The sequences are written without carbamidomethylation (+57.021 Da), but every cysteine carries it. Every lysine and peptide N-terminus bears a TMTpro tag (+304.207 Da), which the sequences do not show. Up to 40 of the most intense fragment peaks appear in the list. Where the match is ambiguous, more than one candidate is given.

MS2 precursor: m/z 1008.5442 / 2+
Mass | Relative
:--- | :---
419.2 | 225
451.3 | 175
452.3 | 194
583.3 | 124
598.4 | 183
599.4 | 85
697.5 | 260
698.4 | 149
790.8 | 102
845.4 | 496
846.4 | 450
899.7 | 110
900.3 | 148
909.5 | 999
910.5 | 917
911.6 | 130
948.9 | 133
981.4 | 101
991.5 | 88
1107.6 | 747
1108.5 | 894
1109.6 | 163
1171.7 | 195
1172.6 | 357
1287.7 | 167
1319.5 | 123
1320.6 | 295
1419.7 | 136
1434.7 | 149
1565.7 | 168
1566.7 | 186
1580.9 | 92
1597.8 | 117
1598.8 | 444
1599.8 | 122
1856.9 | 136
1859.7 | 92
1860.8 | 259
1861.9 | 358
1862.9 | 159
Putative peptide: FMFDYVPDVFK
Est. probability: 99%
Chemical formula: C86[13C]14H144N14[15N]4O23S; Intensity explained: 40%; Bonds covered: 7 of 10; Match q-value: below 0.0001; Order not shown by the fragments: F3-D4, Y5-V6, P7-D8
Interpreted peaks:
y1: 451.3
y2: 598.4
y3: 697.5
y5: 909.5
y7: 1171.7
b1: 452.3
b2: 583.3
b4: 845.4
b6: 1107.6
b8: 1319.5
b10: 1565.7
y6-NH3 or b5-NH3: 991.5
y2 isotope: 599.4
y3 isotope: 698.4
b10 isotope: 1566.7

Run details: The analysed material came from Streptomyces formicae. Enzyme: trypsin. Instrument = Orbitrap Eclipse; fragmentation = CID. Fragment m/z values are accurate only to about 0.5.